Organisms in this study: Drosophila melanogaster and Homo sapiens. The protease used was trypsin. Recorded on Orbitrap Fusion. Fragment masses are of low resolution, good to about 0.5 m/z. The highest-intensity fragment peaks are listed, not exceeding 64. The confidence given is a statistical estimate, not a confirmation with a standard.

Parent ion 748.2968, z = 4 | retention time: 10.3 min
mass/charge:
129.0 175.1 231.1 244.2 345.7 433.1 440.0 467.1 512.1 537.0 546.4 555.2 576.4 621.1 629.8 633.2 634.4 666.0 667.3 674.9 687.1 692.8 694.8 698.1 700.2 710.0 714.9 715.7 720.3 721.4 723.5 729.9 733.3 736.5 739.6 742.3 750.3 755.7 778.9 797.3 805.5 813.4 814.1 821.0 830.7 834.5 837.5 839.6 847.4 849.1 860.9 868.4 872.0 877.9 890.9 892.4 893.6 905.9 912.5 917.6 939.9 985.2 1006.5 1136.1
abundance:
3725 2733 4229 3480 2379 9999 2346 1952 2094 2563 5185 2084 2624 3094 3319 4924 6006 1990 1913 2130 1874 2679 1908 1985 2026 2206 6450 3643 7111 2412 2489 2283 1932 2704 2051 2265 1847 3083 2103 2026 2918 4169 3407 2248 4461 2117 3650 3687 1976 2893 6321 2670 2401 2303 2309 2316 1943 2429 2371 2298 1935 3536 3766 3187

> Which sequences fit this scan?
KHQPSDSENEDDQDEDDDGNSSIEER
Conf.: very high

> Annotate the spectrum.
175.1 → y(1)
433.1 → y(3)
546.4 → y(4)
633.2 → y(5)
634.4 → b(11)(2+)
720.3 → y(6)
721.4 → y(6) isotope
755.7 → b(13)(2+)
813.4 → b(14)(2+)
834.5 → y(7)
877.9 → b(15)(2+)
892.4 → b(8)-NH3
1006.5 → y(9)
1136.1 → b(20)(2+)